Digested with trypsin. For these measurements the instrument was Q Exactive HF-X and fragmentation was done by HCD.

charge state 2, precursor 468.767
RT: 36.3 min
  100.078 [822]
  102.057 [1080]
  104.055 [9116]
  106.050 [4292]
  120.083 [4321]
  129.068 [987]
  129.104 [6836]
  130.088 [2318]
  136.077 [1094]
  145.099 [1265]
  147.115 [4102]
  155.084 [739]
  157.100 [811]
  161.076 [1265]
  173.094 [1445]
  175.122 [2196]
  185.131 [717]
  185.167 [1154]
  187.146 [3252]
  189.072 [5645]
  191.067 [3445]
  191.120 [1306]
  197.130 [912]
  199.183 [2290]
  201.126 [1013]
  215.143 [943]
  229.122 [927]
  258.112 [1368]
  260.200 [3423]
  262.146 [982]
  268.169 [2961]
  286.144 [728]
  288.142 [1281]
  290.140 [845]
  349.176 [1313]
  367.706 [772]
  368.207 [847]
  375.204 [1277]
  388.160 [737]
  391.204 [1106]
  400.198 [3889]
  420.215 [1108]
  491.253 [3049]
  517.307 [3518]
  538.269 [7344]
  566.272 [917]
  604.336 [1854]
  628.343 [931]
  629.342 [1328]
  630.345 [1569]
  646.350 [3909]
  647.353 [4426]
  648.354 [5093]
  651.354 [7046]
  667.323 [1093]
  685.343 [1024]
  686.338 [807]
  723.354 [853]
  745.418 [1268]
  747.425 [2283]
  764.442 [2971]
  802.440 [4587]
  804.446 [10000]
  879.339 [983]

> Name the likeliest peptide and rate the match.
ATIIYAER
Confidence: 0.99

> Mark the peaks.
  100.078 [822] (unassigned)
  102.057 [1080] (imm E)
  104.055 [9116] (unassigned)
  106.050 [4292] (unassigned)
  120.083 [4321] (unassigned)
  129.068 [987] (unassigned)
  129.104 [6836] (unassigned)
  130.088 [2318] (unassigned)
  136.077 [1094] (imm Y)
  145.099 [1265] (a2)
  147.115 [4102] (unassigned)
  155.084 [739] (b2-18)
  157.100 [811] (unassigned)
  161.076 [1265] (unassigned)
  173.094 [1445] (b2)
  175.122 [2196] (y1)
  185.131 [717] (unassigned)
  185.167 [1154] (unassigned)
  187.146 [3252] (unassigned)
  189.072 [5645] (unassigned)
  191.067 [3445] (unassigned)
  191.120 [1306] (unassigned)
  197.130 [912] (unassigned)
  199.183 [2290] (unassigned)
  201.126 [1013] (unassigned)
  215.143 [943] (unassigned)
  229.122 [927] (unassigned)
  258.112 [1368] (unassigned)
  260.200 [3423] (unassigned)
  262.146 [982] (unassigned)
  268.169 [2961] (b3-18)
  286.144 [728] (unassigned)
  288.142 [1281] (unassigned)
  290.140 [845] (unassigned)
  349.176 [1313] (unassigned)
  367.706 [772] (unassigned)
  368.207 [847] (unassigned)
  375.204 [1277] (y3)
  388.160 [737] (unassigned)
  391.204 [1106] (unassigned)
  400.198 [3889] (unassigned)
  420.215 [1108] (unassigned)
  491.253 [3049] (unassigned)
  517.307 [3518] (unassigned)
  538.269 [7344] (y4)
  566.272 [917] (unassigned)
  604.336 [1854] (unassigned)
  628.343 [931] (unassigned)
  629.342 [1328] (unassigned)
  630.345 [1569] (unassigned)
  646.350 [3909] (unassigned)
  647.353 [4426] (unassigned)
  648.354 [5093] (unassigned)
  651.354 [7046] (y5)
  667.323 [1093] (unassigned)
  685.343 [1024] (unassigned)
  686.338 [807] (unassigned)
  723.354 [853] (unassigned)
  745.418 [1268] (unassigned)
  747.425 [2283] (unassigned)
  764.442 [2971] (y6)
  802.440 [4587] (unassigned)
  804.446 [10000] (unassigned)
  879.339 [983] (unassigned)
Looks chimeric with: MGVEGAELK, 2+, precursor 467.25. Ions: y1 (147.115), b2 (189.072), y2 (260.200), b3 (288.142), y5 (517.307), y6 (646.350), y7 (745.418), y8 (802.440)